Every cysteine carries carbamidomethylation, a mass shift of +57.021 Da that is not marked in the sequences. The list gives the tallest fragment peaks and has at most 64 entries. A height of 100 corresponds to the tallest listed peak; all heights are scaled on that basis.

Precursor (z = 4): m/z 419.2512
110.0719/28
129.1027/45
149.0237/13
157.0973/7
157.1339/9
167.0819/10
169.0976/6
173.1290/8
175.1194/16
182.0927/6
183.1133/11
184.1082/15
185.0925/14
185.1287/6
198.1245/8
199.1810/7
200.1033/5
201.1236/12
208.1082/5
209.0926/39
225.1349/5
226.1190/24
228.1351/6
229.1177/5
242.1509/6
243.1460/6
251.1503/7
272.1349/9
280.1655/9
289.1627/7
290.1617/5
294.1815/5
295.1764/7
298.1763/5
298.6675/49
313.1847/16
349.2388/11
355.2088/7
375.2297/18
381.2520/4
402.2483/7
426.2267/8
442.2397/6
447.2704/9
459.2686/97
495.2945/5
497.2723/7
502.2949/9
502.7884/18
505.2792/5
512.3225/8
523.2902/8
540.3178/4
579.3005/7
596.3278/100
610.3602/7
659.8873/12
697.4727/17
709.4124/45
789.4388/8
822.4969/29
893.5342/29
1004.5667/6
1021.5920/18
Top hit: LNKPSIQALIHGLNR - 99%
Error: +1.2 ppm
Intensity explained: 69%
Protein: 26S proteasome non-ATPase regulatory subunit 14 (PSMD14, O00487)
Protein positions: 184-198
Species: Homo sapiens
Precursor neutral mass: 1672.976 Da
Order not shown by the fragments: L1-N2, P4-S5
Peak assignments:
y1: 175.1194
y2: 289.1627
y3: 402.2483
y4: 459.2686
y5: 596.3278
y5^2: 298.6675
y6: 709.4124
y6^2: 355.2088
y7: 822.4969
y8: 893.5342
y8^2: 447.2704
y9: 1021.5920
y12^2: 659.8873
b2: 228.1351
b5: 540.3178
y2-NH3: 272.1349
y4-NH3: 442.2397
y5-NH3: 579.3005
y9-NH3: 1004.5667
y9-NH3^2: 502.7884
b5-NH3: 523.2902
a5: 512.3225
PS-CO internal: 157.0973
AL-CO internal: 157.1339
PS-H2O internal: 167.0819
SI-CO internal: 173.1290
SI-H2O internal: 183.1133
PS internal: 185.0925
AL internal: 185.1287
QA internal: 200.1033
SI internal: 201.1236
IQ internal: 242.1509
NK internal: 243.1460
IH internal: 251.1503
PSI-H2O internal: 280.1655
PSI internal: 298.1763
PSIQA internal: 497.2723
PSIQAL internal: 610.3602
Imm-H: 110.0719

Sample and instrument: Sample source (organism): Homo sapiens. Peptide fragmentation: HCD.